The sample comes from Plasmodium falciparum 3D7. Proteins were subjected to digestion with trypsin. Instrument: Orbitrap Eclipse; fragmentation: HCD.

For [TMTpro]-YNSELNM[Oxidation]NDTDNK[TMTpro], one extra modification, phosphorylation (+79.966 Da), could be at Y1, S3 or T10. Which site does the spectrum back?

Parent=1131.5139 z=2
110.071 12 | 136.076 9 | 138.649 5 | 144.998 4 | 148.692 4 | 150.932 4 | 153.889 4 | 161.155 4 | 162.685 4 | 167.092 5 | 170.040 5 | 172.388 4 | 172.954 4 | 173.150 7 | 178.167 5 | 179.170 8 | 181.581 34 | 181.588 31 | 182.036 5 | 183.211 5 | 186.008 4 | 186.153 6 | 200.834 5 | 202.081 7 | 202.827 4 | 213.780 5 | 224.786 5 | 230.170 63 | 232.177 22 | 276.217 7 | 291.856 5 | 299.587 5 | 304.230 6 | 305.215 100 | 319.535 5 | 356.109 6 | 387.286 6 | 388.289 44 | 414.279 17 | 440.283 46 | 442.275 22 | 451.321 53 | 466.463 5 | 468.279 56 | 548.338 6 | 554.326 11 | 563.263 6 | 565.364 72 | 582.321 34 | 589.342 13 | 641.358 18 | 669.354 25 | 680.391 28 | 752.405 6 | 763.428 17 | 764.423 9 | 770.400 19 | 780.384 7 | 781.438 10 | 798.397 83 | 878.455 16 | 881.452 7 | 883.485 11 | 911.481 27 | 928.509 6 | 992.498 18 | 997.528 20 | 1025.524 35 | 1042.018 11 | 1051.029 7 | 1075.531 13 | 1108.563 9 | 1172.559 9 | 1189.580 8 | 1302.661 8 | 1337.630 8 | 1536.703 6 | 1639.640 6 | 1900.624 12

It is T10, and not S3, that fits b4 at 798.397, b5 at 911.481 and b6 at 1025.524. The assignment to T10 agrees with b1 at 468.279, b4 at 798.397 and b6 at 1025.524, while the assignment to Y1 does not. The site of modification is T10; the peptide is [TMTpro]-YNSELNM[Oxidation]NDT[Phospho]DNK[TMTpro].

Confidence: 99%
Annotation: 305.215 = intact tag, 798.397 = b4, 565.364 = y2, 468.279 = b1, 451.321 = y1, 440.283 = a1, 1025.524 = b6, 582.321 = b2, 680.391 = y3, 911.481 = b5, 669.354 = b3, 997.528 = a6, 770.400 = a4, 641.358 = a3, 992.498 = y6-H3PO4, 763.428 = y4-H3PO4, 878.455 = y5-H3PO4, 883.485 = a5, 554.326 = a2, 1172.559 = b7, 136.076 = Y immonium, 1108.563 = b7-CH4SO, 1337.630 = b9-CH4SO, 780.384 = b4-H2O, 202.081 = internal NS, 548.338 = y2-NH3